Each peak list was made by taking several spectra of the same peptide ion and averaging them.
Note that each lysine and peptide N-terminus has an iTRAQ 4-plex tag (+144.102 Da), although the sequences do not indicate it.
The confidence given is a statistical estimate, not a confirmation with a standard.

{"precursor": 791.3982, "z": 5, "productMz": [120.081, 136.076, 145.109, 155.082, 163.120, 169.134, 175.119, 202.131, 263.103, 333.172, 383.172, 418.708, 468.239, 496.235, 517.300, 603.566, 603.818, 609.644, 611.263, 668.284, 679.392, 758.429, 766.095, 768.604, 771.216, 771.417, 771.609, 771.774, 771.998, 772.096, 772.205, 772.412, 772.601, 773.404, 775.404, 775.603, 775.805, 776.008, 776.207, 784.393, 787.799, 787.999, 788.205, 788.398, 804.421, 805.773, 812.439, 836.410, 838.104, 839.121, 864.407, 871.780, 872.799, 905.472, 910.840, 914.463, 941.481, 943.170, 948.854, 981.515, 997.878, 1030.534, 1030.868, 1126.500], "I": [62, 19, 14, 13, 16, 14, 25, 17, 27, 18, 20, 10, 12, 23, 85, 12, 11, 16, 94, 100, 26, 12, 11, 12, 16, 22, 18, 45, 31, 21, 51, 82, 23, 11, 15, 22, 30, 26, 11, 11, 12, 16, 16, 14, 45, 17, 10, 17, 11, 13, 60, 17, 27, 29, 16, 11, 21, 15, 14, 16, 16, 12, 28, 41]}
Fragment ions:
668.284	b5
611.263	b4
517.300	y9 2+
120.081	immonium F
864.407	b7
1126.500	b9
905.472	y25 3+
1030.868	y28 3+ iso1
263.103	FD internal
679.392	y6
175.119	y1
496.235	b3
136.076	immonium Y
333.172	b2
202.131	b1
871.780	y24 3+
836.410	a7
788.205	p-NH3 5+ iso1
787.999	p-NH3 5+
981.515	y20 2+
943.170	y26 3+
145.109	tag ion
788.398	p-NH3 5+ iso2
155.082	GP internal
787.799	p-H2O 5+
1030.534	y28 3+
468.239	a3
838.104	y23 3+
Peptide: GMYDGPVFDLTTT[Phospho]PKGGTPAGSTRGSPTRPNPPVR, very low, 35%; else GMYDGPVFDLTTTPKGGTPAGSTRGS[Phospho]PTRPNPPVR, very low, 25%; else GMYDGPVFDLT[Phospho]TTPKGGTPAGSTRGSPTRPNPPVR, very low, 10%; else GMYDGPVFDLTT[Phospho]TPKGGTPAGSTRGSPTRPNPPVR, very low, 10%; else none of these, very low, 20%

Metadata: The sample comes from Mus musculus. Fragmentation type: HCD.